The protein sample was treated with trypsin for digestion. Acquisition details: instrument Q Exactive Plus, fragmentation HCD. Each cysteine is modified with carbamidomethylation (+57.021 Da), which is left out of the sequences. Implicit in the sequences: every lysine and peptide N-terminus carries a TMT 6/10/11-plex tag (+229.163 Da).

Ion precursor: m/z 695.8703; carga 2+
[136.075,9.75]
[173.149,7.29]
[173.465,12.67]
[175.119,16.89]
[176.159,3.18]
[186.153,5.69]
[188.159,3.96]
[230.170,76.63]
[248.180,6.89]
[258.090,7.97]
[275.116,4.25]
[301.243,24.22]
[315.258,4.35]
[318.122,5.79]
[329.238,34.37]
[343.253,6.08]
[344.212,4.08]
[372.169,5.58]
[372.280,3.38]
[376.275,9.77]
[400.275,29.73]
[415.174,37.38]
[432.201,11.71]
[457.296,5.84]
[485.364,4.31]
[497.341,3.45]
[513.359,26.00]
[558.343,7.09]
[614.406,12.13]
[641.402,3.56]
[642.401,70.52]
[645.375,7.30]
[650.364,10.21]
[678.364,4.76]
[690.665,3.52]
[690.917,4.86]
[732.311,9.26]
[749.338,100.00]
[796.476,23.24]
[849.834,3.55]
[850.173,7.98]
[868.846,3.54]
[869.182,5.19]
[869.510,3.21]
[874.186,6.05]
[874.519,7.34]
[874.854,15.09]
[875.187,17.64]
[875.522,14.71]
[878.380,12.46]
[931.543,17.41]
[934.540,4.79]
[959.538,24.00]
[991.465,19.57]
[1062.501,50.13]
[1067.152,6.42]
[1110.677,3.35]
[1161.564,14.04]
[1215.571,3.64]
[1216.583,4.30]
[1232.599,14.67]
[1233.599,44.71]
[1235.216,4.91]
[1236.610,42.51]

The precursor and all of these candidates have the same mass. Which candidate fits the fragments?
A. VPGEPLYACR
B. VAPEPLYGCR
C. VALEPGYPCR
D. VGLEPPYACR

It is C, VALEPGYPCR. Matched b and y ions stand at 3 for A, 5 for B, 12 for C and 3 for D.

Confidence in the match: 99%
What each peak is: 749.34 -> y6, 230.17 -> intact tag, 642.40 -> b4, 1062.50 -> y9, 415.17 -> y3-NH3, 329.24 -> b1, 400.28 -> b2, 513.36 -> b3, 301.24 -> a1, 959.54 -> b7, 796.48 -> b6, 991.47 -> y8, 931.54 -> a7, 175.12 -> y1, 878.38 -> y7, 614.41 -> a4, 432.20 -> y3, 136.08 -> imm Y, 732.31 -> y6-NH3, 258.09 -> internal PC, 318.12 -> y2-NH3, 485.36 -> a3, 372.28 -> a2